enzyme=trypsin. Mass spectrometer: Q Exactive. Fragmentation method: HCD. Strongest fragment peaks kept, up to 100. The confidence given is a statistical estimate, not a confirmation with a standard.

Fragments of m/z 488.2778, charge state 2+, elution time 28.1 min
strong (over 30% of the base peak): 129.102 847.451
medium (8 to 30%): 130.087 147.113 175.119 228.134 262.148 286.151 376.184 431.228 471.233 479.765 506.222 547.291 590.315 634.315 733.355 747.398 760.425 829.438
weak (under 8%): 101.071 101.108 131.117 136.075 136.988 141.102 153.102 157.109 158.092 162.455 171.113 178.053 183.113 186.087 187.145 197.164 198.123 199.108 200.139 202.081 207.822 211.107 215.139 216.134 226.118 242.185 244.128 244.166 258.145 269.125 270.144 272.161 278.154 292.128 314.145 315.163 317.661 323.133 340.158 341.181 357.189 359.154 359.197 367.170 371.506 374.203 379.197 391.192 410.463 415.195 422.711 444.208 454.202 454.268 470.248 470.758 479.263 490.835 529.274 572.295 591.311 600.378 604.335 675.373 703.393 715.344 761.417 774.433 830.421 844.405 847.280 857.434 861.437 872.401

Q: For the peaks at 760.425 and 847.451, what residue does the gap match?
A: The spacing comes out at 87.026. That corresponds to serine (S), residue mass 87.032.

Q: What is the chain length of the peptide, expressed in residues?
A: Number of residues: 9.

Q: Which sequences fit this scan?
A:
1. KSGLTLNDK | very high

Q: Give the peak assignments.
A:
a1: 101.108
y1-H2O: 129.102
y1-NH3: 130.087
y1: 147.113
b2-H2O: 198.123
b2-NH3: 199.108
b2: 216.134
y2-H2O: 244.128
int SGL: 258.145
int GLT: 272.161
y3-NH3: 359.154
y3: 376.184
int TLND: 444.208
prec-H2O++: 479.263
prec-NH3++: 479.765
y5-H2O: 572.295
y5: 590.315
b6: 600.378
y6: 703.393
y7: 760.425
b8: 829.438
y8-NH3: 830.421
y8: 847.451